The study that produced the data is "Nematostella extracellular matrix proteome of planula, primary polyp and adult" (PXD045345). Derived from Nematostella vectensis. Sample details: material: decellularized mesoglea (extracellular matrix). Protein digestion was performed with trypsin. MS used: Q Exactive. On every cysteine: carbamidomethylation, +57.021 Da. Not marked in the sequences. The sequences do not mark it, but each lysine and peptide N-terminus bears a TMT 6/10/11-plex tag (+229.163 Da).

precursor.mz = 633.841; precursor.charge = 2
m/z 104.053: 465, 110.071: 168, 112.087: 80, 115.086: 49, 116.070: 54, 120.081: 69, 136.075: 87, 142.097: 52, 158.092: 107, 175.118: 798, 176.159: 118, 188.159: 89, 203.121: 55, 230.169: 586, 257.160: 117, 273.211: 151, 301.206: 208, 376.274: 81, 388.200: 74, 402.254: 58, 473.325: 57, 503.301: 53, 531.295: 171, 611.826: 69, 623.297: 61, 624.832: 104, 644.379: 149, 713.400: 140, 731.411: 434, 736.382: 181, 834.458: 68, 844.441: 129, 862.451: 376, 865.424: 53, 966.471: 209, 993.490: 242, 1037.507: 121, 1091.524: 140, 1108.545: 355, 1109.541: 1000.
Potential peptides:
1) ATELSMMVR 99%
Monoisotopic mass: 1265.6675 Da; Intensity explained: 66%; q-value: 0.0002; Source protein: Putative exosome complex component RRP41 (NEMVEDRAFT_v1g165257, A7S1D9); Organism: Nematostella vectensis; Observed mass: 1265.667 Da; Residues whose order the peaks leave open: none
Peak labels: 104.05: immonium M, 112.09: immonium R-NH3, 158.09: y1-NH3, 175.12: y1, 230.17: tag ion, 257.16: y2-NH3, 273.21: a1, 301.21: b1, 388.20: y3-NH3, 402.25: b2, 503.30: a3, 531.30: b3, 623.30: y5, 624.83: precursor-H2O++, 644.38: b4, 713.40: b5-H2O, 731.41: b5, 736.38: y6, 834.46: a6, 844.44: b6-H2O, 862.45: b6, 865.42: y7, 966.47: y8, 993.49: b7